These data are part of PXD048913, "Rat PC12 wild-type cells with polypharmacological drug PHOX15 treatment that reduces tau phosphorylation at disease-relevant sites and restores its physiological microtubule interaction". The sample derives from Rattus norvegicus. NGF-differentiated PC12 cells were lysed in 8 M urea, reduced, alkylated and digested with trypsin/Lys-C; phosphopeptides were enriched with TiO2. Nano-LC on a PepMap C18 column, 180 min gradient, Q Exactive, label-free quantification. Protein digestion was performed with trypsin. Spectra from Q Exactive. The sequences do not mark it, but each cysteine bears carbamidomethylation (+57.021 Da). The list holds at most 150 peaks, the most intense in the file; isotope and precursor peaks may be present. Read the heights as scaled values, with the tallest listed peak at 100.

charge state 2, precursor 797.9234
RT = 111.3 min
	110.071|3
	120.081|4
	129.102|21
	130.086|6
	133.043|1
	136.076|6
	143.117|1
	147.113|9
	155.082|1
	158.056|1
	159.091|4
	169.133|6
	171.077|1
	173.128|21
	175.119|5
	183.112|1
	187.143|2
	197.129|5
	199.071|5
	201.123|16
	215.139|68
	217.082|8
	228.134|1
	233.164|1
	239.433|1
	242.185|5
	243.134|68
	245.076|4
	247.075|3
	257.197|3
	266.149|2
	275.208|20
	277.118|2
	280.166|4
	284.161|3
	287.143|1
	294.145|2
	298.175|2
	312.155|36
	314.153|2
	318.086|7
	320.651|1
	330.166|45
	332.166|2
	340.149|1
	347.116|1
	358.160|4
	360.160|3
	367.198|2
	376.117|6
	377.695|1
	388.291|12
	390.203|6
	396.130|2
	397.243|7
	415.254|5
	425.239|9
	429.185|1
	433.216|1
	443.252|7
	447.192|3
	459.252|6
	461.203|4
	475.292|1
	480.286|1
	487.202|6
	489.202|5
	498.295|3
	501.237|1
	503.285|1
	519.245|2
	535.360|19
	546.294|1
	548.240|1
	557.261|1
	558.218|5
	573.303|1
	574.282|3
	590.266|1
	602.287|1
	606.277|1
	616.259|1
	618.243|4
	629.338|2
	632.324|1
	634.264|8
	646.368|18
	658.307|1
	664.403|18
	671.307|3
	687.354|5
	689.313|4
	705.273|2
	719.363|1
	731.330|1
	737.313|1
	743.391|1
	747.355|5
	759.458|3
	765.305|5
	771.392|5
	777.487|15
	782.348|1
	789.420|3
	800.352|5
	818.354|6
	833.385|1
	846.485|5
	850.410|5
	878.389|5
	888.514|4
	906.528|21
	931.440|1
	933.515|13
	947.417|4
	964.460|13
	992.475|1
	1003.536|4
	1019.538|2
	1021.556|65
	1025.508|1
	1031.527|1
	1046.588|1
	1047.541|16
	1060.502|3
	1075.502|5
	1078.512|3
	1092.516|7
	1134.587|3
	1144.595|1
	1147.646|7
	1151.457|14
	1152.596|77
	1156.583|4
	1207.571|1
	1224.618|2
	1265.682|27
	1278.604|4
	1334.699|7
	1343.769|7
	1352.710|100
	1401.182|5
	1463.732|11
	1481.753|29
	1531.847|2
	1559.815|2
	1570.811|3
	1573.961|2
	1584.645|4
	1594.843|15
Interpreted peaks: 147.113 (y1 +K), 275.208 (y2 +K), 388.291 (y3 +L), 535.360 (y4 +F), 664.403 (y5 +E), 777.487 (y6 +I), 906.528 (y7 +E), 1021.556 (y8 +D), 1152.596 (y9 +M), 1265.682 (y10 +L), 1352.710 (y11 +S), 1481.753 (y12 +E), 243.134 (b2 +IE), 330.166 (b3 +S), 443.252 (b4 +L), 689.313 (b6 +MD), 818.354 (b7 +E), 931.440 (b8 +I), 129.102 (y1-18), 130.086 (y1-17), 257.197 (y2-18), 888.514 (y7-18), 1003.536 (y8-18), 1134.587 (y9-18), 1334.699 (y11-18), 1463.732 (y12-18), 312.155 (b3-18), 425.239 (b4-18), 671.307 (b6-18), 800.352 (b7-18), 215.139 (a2), 415.254 (a4), 1594.843 (precursor), 173.128 (int SL-28), 183.112 (int SL-18), 199.071 (int ES-18), 201.123 (int SL), 217.082 (int ES), 242.185 (int LK), 245.076 (int DE), 247.075 (int MD), 277.118 (int EF), 314.153 (int SLM-18), 332.166 (int SLM), 340.149 (int DEI-18), 358.160 (int DEI), 360.160 (int LMD), 376.117 (int MDE), 390.203 (int IEF), 447.192 (int SLMD), 461.203 (int ESLM), 487.202 (int DEIE), 489.202 (int LMDE), 503.285 (int IEFL), 519.245 (int EIEF), 120.081 (imm F)
Assignment: IESLMDEIEFLKK - 99%
Formula: C72H119N15O23S; Calculated monoisotopic mass: 1593.8324 Da; Precursor mass error: -0.1 ppm; Explained intensity: 73%; Cleavages seen: 12 of 12; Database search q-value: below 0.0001; Source protein: Peripherin (Prph, P21807); Position in protein: 215-227; Protein's organism: Rattus norvegicus; Neutral mass: 1593.832 Da
Likely interfering peptide: HHGPQTLYLPVTLSSIPVFQR [z=3] - 175.119 (y1), 557.261 (b5), 646.368 (y5), 658.307 (b6), 771.392 (b7), 846.485 (y7), 933.515 (y8), 1047.541 (b9), 1144.595 (b10), 1147.646 (y10), 1343.769 (y12)